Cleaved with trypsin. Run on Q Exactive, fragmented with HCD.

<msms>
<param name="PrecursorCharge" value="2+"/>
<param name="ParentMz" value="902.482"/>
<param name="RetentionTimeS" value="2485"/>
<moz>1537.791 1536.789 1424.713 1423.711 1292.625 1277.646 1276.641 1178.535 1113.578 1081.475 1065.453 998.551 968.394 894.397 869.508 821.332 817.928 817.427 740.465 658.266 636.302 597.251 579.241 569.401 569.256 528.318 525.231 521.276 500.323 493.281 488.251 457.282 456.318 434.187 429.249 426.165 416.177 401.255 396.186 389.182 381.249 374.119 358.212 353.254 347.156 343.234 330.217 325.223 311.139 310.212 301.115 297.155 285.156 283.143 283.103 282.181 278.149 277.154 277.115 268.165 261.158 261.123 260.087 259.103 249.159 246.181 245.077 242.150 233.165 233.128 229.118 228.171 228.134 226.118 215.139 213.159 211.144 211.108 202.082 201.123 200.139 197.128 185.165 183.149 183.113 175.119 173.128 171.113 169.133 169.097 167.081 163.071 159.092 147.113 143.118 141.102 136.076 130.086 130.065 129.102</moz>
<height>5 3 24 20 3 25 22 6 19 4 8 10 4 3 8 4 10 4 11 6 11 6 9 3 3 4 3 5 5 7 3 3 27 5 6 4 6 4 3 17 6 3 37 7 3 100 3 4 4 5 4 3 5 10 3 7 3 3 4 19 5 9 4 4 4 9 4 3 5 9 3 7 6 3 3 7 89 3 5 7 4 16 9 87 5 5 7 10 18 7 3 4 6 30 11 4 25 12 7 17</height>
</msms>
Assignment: VAPLFYDEEGNILPVK 99%
Modifications: none
Elemental formula: C85H130N18O25
Monoisotopic mass: 1802.9455 Da
Matched intensity: 52%
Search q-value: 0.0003
Order not shown by the fragments: V1-A2, G10-N11
Identified fragments: y3+ (343.234), internal-PLF (358.212), y1+ (147.113), y4+ (456.318), immonium Y (136.076), y11+ isotope (1277.646), y12+ isotope (1424.713), y11+ (1276.641), y12+ (1423.711), b3+ (268.165), y10+ (1113.578), y1-H2O+ (129.102), y1-NH3+ (130.086), internal-PLFYD (636.302), a2+ (143.118), y7+ (740.465), b2+ (171.113), y9+ (998.551), y2+ (246.181), y8+ (869.508), internal-APL (282.181), y2-H2O+ (228.171), a4+ (353.254), b4+ (381.249), internal-APLF (429.249), internal-PLFY (521.276), a5+ (500.323), y13+ isotope (1537.791), internal-GNI (285.156), internal-LPV (310.212), y3-H2O+ (325.223), b5+ (528.318), y14++ (817.427), internal-EGN (301.115), internal-FYD (426.165), y13+ (1536.789), internal-EGN-H2O (283.103), y5+ (569.401), internal-DEE (374.119)